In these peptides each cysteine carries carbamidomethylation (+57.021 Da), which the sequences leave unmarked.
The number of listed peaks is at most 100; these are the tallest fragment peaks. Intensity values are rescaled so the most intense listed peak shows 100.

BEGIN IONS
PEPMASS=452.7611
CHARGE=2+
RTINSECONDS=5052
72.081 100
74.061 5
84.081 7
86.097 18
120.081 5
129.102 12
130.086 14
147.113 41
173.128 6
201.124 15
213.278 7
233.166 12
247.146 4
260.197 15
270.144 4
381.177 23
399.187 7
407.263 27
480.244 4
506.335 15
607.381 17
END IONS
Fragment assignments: 72.081 Imm-V; 74.061 Imm-T; 84.081 Imm-K-NH3; 86.097 Imm-L/I; 120.081 Imm-F; 129.102 y1-H2O; 130.086 y1-NH3; 147.113 y1; 173.128 int VT-CO; 201.124 int VT; 247.146 int VF; 260.197 y2; 270.144 a3; 381.177 b4-H2O; 399.187 b4; 407.263 y3; 480.244 b5-H2O; 506.335 y4; 607.381 y5
Call: (-17.03)-QSVTVFLK
Match probability: 0.99
Not ruled out: -
Formula: C43H69N9O12; Mass error: +1.2 ppm; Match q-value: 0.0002

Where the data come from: The sample is from Microbacterium sp. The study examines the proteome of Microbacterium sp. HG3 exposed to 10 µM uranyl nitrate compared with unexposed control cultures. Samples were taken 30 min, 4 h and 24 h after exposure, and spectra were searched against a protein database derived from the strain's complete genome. Recorded for this sample: strain: HG3. Protein cleavage by trypsin. Acquisition was done on Q Exactive HF.